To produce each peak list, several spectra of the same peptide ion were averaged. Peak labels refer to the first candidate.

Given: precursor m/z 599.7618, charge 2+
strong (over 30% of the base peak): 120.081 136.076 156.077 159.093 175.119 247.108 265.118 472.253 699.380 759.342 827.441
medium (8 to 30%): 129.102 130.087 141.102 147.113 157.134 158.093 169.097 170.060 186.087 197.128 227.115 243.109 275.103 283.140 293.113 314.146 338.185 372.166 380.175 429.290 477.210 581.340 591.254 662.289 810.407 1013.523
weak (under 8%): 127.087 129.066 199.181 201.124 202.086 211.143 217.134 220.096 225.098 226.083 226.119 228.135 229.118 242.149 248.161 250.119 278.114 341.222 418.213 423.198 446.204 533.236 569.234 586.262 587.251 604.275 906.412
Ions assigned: [(156.077, "y1"), (227.115, "y2"), (314.146, "y3"), (477.210, "y4"), (591.254, "y5"), (662.289, "y6"), (759.342, "y7"), (380.175, "y7^2"), (906.412, "y8"), (293.113, "b2"), (275.103, "b2-H2O"), (265.118, "a2"), (141.102, "int(PA-CO)"), (158.093, "int(AN-CO)"), (169.097, "int(PA)"), (186.087, "int(AN)"), (250.119, "int(NY-CO)"), (278.114, "int(NY)"), (283.140, "int(PAN)"), (446.204, "int(PANY)"), (533.236, "int(PANYS)"), (604.275, "int(PANYSA)"), (120.081, "F immonium"), (136.076, "Y immonium")]
Top candidate: EYFPANYSAH
Confidence: 99%
Elemental formula: C56H71N13O17 | Explained intensity: 52% | Source protein: Ribonuclease E (rne, P21513) | Protein's organism: Escherichia coli | Order not shown by the fragments: E1-Y2

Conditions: The sample was taken from Escherichia coli. How were the ions fragmented? By HCD.